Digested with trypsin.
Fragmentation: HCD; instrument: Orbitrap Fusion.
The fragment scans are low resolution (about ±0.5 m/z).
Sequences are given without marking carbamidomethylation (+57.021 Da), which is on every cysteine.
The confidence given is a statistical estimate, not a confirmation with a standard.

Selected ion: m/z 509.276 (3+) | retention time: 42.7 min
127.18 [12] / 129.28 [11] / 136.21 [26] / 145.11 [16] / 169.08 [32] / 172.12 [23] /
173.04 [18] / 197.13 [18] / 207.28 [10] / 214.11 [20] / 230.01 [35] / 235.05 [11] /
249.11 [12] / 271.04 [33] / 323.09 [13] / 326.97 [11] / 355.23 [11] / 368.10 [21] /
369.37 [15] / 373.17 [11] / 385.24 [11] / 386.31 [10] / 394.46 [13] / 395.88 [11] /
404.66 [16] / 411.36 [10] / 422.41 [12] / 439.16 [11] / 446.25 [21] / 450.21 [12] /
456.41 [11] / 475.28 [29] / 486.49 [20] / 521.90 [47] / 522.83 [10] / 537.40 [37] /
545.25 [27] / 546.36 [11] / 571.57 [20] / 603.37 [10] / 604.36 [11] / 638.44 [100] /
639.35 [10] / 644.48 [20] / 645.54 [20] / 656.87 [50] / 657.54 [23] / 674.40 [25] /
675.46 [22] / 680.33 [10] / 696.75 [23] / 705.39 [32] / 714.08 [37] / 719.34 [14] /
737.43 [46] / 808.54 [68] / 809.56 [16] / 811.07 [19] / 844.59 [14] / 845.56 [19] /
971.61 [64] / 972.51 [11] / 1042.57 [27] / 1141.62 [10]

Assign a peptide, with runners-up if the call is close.
VNGNVAYAVTSFRK - near certain, 99%

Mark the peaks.
136.21: imm Y; 197.13: b(2)-NH3; 214.11: b(2); 369.37: y(6)++; 385.24: b(4); 404.66: y(7)++; 450.21: y(3); 486.49: y(8)++ or b(10)-H2O++; 521.90: y(9)++; 537.40: y(4); 571.57: y(10)++; 603.37: b(12)-H2O++; 638.44: y(5); 639.35: y(5) isotope; 656.87: y(12)++; 714.08: y(13)++; 737.43: y(6); 808.54: y(7); 809.56: y(7) isotope; 971.61: y(8); 972.51: y(8) isotope; 1042.57: y(9); 1141.62: y(10)

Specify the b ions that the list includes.
b2 and b4.

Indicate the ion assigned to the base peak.
The peak at m/z 638.44 is y(5): the last 5 residues (TSFRK), charge 1+.